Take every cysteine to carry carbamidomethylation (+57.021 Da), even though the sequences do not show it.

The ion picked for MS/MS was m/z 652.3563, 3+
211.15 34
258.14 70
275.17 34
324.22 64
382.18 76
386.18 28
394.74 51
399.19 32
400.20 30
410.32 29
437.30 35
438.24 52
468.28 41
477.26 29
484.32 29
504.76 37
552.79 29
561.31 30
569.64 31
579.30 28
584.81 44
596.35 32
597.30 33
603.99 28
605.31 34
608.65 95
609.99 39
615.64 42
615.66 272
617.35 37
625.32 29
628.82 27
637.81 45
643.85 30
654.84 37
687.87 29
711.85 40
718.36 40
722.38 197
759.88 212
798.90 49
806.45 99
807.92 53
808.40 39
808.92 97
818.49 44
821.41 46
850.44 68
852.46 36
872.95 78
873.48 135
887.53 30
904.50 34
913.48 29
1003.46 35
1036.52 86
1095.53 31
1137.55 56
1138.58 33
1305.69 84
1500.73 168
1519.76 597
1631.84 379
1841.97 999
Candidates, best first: {"IPIIPFHTWQANVYQK": "99%"}
PTMs: none
Precursor error: +0.3 ppm
Cleavages seen: 11 of 15
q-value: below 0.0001
Observed mass: 1954.047 Da
Residues whose order the peaks leave open: P5-F6, A11-V13, Q15-K16
What each peak is: 1841.97 -> y_15, 1631.84 -> y_13, 759.88 -> y_12 2+, 722.38 -> y_6, 1500.73 -> y_12-H2O, 1036.52 -> y_8, 872.95 -> y_14 2+, 850.44 -> y_7, 324.22 -> b_3, 1137.55 -> y_9, 807.92 -> y_13-NH3 2+, 438.24 -> y_3, 637.81 -> y_10 2+, 818.49 -> b_7, 617.35 -> b_10 2+, 211.15 -> b_2, 275.17 -> y_2, 643.85 -> b_11-H2O 2+, 386.18 -> internal FHT, 628.82 -> y_10-H2O 2+

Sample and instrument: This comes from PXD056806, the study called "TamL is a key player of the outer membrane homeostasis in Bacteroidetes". The sample was sourced from Flavobacterium johnsoniae. Experimental condition: medium: CYE medium. Proteolytic enzyme: trypsin. The measurements were made on timsTOF Pro.